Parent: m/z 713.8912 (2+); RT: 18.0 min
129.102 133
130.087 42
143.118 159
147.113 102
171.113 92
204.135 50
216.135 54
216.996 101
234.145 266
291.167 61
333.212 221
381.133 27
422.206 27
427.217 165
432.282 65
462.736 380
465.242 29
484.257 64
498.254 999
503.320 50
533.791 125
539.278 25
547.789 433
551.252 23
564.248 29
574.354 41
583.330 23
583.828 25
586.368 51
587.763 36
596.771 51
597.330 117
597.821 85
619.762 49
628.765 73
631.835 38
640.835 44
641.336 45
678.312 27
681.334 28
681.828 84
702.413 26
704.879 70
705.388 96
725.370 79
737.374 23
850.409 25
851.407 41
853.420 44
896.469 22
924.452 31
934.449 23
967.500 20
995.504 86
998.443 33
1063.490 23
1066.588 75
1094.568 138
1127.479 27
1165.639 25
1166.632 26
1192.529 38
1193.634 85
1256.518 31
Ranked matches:
  SGVRSTHQAAVVSK | 99%
PTMs: none
Formula: C59H103N21O20
Error: -0.7 ppm
Intensity explained: 69%
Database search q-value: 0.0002
Protein: Caldesmon 1 (Cald1, E9QA15)
Precursor neutral mass: 1425.768 Da
Assignments: 129.102 (y1-18) | 130.087 (y1-17) | 147.113 (y1) | 216.135 (a3) | 234.145 (y2) | 333.212 (y3) | 427.217 (b8(2+)) | 432.282 (y4) | 462.736 (b9(2+)) | 498.254 (b10(2+)) | 503.320 (y5) | 539.278 (b11-17(2+)) | 547.789 (b11(2+)) | 574.354 (y6) | 583.330 (y11-18(2+)) | 583.828 (y11-18(2+) isotope) | 597.330 (b12(2+)) | 631.835 (b13-18(2+)) | 640.835 (b13(2+)) | 641.336 (b13(2+) isotope) | 702.413 (y7) | 704.879 (parent-18(2+)) | 725.370 (b7) | 853.420 (b8) | 967.500 (a10) | 995.504 (b10) | 1094.568 (b11) | 1165.639 (y11-18) | 1166.632 (y11-17) | 1193.634 (b12)
Likely also present: AVEEM[Oxidation]NGKEMSGK, charge 2, m/z 713.32; its peaks: 171.113 (b2) | 204.135 (y2) | 291.167 (y3) | 422.206 (y4) | 551.252 (y5) | 850.409 (y8)

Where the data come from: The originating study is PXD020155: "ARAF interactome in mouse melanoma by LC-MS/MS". Sample from Mus musculus. Conditions of this sample: strain: NRAS-mutated mouse melanoma cells; material: cultured melanoma cells; medium: HAM F-12 with 10% fetal bovine serum; extract: anti-ARAF immunoprecipitation, on-bead tryptic digest. Enzymatic digestion was performed using trypsin. Instrument and fragmentation method: Q Exactive HF-X, HCD.